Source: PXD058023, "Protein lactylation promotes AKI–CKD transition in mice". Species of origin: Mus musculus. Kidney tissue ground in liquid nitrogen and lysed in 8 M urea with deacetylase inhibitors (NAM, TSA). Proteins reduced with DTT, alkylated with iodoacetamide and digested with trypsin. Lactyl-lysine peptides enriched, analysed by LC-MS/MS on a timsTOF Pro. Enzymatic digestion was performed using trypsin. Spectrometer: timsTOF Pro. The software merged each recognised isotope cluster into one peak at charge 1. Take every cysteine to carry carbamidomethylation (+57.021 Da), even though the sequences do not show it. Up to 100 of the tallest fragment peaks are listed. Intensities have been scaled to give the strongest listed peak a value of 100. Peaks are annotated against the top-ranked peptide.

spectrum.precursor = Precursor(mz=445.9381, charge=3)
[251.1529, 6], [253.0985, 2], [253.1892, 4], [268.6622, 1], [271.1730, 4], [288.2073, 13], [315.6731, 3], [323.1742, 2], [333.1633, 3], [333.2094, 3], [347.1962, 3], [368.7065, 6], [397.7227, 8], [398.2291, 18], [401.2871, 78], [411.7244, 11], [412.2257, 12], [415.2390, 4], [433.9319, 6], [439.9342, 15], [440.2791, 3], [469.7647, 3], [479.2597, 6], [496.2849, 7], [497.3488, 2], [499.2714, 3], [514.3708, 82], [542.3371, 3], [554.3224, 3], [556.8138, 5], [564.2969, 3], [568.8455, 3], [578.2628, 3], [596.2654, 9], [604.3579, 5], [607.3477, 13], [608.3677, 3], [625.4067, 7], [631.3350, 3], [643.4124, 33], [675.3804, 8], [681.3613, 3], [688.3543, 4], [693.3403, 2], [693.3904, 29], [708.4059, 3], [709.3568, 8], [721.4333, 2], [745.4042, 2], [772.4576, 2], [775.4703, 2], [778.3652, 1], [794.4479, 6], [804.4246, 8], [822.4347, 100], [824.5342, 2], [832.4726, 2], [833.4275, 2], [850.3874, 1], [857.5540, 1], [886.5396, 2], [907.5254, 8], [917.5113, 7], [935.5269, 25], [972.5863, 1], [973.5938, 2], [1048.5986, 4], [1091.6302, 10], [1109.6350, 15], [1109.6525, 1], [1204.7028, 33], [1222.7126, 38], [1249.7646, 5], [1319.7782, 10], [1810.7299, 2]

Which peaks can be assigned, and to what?
822.4347 b6 | 514.3708 y4 | 401.2871 y3 | 1222.7126 y9 | 1204.7028 y9-18 | 643.4124 y5 | 693.3904 b5 | 935.5269 b7 | 439.9342 p-18^3+ | 1109.6350 y8 | 288.2073 y2 | 411.7244 b6^2+ | 1091.6302 y8-18 | 596.2654 int(HDK[+86.0368]E) | 675.3804 b5-18 | 907.5254 a7 | 804.4246 b6-18 | 625.4067 y5-18 | 917.5113 b7-18 | 479.2597 b4 | 1048.5986 b8 | 271.1730 y2-17 | 347.1962 b5^2+ | 497.3488 y4-17 | 857.5540 y6 | 972.5863 y7

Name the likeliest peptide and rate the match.
LLHDK[+86.0368]ELLLR [probable]

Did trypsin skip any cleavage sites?
None.

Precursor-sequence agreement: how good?
Calculated m/z: 445.9380; error: +0.2 ppm.

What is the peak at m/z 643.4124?
m/z 643.4124 is identified as y5, representing the last 5 residues (ELLLR), charge 1+.